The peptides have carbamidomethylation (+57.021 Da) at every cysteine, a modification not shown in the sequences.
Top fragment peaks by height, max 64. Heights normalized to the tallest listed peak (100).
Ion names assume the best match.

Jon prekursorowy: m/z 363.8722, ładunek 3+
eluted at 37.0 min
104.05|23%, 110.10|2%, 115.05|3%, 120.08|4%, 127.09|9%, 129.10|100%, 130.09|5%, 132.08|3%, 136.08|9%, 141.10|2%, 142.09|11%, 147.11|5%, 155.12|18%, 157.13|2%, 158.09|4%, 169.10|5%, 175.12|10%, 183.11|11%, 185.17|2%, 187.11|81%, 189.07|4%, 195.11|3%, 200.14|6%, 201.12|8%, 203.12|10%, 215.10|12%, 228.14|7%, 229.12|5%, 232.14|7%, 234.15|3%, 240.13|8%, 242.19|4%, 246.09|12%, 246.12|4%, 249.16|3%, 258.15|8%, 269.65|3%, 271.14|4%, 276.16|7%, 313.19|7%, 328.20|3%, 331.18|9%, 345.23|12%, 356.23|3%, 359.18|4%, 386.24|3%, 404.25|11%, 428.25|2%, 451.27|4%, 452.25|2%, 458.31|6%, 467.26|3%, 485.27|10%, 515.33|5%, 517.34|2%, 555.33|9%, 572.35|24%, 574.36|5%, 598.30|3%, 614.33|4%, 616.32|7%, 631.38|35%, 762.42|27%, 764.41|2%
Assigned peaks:
| m/z | ion |
|---|---|
| 104.05 | immonium M |
| 129.10 | y(1)-H2O |
| 130.09 | y(1)-NH3 |
| 147.11 | y(1) |
| 201.12 | a(2) |
| 228.14 | int(GGL) |
| 229.12 | b(2) |
| 246.09 | int(MGG) |
| 258.15 | y(2)-H2O |
| 276.16 | y(2) |
| 356.23 | int(GGLK) |
| 359.18 | int(MGGL) |
| 386.24 | y(3)-H2O |
| 404.25 | y(3) |
| 428.25 | int(GLKE) |
| 517.34 | y(4) |
| 574.36 | y(5) |
| 631.38 | y(6) |
| 762.42 | y(7) |
Sequences that fit:
* LDVMGGLKEK 99%
Formula: C47H84N12O15S
Mass error: +4.4 ppm
Share of listed intensity explained: 43%
Protein: Cytoplasmic filament protein A (HMPREF9195_01618, A0AA87TEN0)
Residues: 65-74
Precursor neutral mass: 1088.595 Da
Residues whose order the peaks leave open: L1-D2

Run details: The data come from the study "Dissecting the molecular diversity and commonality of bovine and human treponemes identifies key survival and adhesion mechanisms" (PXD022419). Recorded for this sample: organism: Treponema sp. T19; material: cell pellet. Proteolytic enzyme: trypsin. Instrument: Q Exactive.